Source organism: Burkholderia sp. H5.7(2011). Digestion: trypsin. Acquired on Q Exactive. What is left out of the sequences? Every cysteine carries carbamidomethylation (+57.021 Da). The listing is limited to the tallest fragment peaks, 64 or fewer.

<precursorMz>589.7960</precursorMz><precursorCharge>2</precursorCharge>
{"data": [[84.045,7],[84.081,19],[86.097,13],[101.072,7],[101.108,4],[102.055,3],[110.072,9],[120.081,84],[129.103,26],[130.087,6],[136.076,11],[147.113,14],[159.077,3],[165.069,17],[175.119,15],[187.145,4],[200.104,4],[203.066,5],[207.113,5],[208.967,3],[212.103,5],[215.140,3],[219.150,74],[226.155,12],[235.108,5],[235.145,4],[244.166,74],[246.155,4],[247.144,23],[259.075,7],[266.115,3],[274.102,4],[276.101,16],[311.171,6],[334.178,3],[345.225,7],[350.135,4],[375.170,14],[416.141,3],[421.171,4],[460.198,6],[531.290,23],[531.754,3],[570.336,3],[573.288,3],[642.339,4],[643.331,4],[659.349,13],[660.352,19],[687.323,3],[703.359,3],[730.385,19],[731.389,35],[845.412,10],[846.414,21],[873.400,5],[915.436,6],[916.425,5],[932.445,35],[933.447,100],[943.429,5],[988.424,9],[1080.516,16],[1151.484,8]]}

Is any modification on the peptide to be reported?
None to report.

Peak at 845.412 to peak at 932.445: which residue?
The two peaks differ by 87.033; this matches serine (S), residue mass 87.032.

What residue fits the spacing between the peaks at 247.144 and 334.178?
The spacing of 87.034 matches serine (S), whose residue mass is 87.032.

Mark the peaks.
[(175.119, "y1 +R"), (246.155, "y2 +A"), (345.225, "y3 +V"), (531.290, "y5 +GE"), (659.349, "y6 +Q"), (730.385, "y7 +A"), (845.412, "y8 +D"), (932.445, "y9 +S"), (247.144, "b2 +VF"), (334.178, "b3 +S"), (219.150, "a2"), (200.104, "int. AQ"), (203.066, "int. SD"), (207.113, "int. FS-CO"), (235.108, "int. FS"), (274.102, "int. SDA"), (350.135, "int. FSD"), (421.171, "int. FSDA"), (84.045, "Imm-E-H2O"), (101.072, "Imm-Q"), (102.055, "Imm-E"), (120.081, "Imm-F")]

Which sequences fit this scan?
VFSDAQGEVAR
Estimated confidence: very high, 99%
Competing matches: none

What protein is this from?
methylmalonate-semialdehyde dehydrogenase (CoA acylating) (WS90_18275, A0A104DPX2, Burkholderia cepacia), residues 103 to 113 (other genes whose proteins hold it: 7).